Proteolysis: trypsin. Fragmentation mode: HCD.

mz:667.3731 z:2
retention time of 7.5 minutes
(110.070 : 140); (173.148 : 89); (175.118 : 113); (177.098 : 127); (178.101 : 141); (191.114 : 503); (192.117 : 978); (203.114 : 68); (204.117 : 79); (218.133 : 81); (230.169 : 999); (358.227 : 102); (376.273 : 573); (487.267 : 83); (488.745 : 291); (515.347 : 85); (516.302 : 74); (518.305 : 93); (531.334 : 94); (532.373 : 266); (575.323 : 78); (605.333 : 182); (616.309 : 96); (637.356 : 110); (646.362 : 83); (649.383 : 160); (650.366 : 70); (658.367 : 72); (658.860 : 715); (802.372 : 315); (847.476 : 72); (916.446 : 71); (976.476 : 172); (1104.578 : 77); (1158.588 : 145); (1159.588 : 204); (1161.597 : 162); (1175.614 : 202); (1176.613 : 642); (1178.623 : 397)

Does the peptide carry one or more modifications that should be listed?
Yes, report a TMT 6/10/11-plex tag on the N-terminus and a TMT 6/10/11-plex tag on K7.

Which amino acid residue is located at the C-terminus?
Lysine (K)

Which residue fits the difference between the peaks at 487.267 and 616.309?
For a gap of 129.042, the match is glutamate (E), with residue mass 129.043.

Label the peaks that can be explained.
230.169 -> tag ion | 358.227 -> b1 | 376.273 -> y1 | 487.267 -> b2 | 515.347 -> y2-NH3 | 532.373 -> y2 | 616.309 -> b3 | 658.367 -> parent-H2O++ | 658.860 -> parent-NH3++ | 802.372 -> b5 | 847.476 -> y5

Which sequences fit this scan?
1) [TMT6plex]-QEEADRK[TMT6plex], probability 0.99

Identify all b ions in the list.
b1, b2, b3 and b5.